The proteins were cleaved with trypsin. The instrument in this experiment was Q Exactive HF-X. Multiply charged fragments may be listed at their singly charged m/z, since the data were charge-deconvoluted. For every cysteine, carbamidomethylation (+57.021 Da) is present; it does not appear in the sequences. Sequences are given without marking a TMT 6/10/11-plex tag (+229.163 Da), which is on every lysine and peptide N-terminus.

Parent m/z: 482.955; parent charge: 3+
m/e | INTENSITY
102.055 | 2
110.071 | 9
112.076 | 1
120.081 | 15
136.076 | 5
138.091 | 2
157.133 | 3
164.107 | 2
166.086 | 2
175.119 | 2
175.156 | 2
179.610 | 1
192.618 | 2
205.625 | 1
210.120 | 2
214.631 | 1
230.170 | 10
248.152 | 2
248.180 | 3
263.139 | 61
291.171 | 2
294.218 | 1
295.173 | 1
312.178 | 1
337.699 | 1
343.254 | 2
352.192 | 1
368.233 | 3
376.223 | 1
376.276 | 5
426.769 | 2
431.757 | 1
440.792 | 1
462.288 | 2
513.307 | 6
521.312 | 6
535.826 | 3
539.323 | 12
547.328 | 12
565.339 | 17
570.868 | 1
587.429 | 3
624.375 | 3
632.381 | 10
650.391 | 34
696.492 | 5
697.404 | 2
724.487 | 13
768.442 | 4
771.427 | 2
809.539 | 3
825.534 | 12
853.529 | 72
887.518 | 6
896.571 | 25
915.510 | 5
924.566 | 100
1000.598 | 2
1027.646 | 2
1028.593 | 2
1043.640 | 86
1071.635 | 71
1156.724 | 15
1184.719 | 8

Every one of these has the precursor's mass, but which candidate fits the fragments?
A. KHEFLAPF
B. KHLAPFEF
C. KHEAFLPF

Option C: KHEAFLPF. Per candidate, the matched b and y ions number 8 for A, 4 for B and 10 for C.

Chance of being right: 0.99
Ions assigned: {"b4": 924.57, "a5": 1043.64, "b3": 853.53, "b5": 1071.64, "y2": 263.14, "a4": 896.57, "a6": 1156.72, "immonium F": 120.08, "b2": 724.49, "a3": 825.53, "intact tag": 230.17, "b7-H2O^2+": 632.38, "immonium H": 110.07, "b6": 1184.72, "a2": 696.49, "b1": 587.43, "immonium E": 102.06, "y1": 166.09, "y3": 376.22, "b1^2+": 294.22}